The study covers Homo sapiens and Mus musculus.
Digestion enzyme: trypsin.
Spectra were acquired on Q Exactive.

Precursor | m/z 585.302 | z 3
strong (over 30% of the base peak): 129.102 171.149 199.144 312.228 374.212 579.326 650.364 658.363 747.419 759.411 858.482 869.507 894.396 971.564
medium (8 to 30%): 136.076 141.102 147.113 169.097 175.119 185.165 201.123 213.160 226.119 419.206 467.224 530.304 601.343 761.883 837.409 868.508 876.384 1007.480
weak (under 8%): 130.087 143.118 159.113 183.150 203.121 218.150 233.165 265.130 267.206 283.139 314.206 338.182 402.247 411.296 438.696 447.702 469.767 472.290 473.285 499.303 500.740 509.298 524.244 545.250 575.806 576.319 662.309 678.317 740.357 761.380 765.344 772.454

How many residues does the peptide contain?
A total of 17 residues.

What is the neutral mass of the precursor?
Using (m/z − 1.00728) × 3, the mass is 1752.884 Da.

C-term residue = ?
R, arginine.

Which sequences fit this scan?
LSHEGPGSELPAGALYR [very strong]

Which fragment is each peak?
136.08 (imm. Y), 175.12 (y1), 201.12 (b2), 226.12 (internal-PAG), 338.18 (b3), 374.21 (y7^2), 438.70 (b9-18^2), 447.70 (b9^2), 467.22 (b4), 524.24 (b5), 579.33 (y5), 650.36 (y6), 678.32 (b7), 747.42 (y7), 876.38 (b9-18), 894.40 (b9), 1007.48 (b10)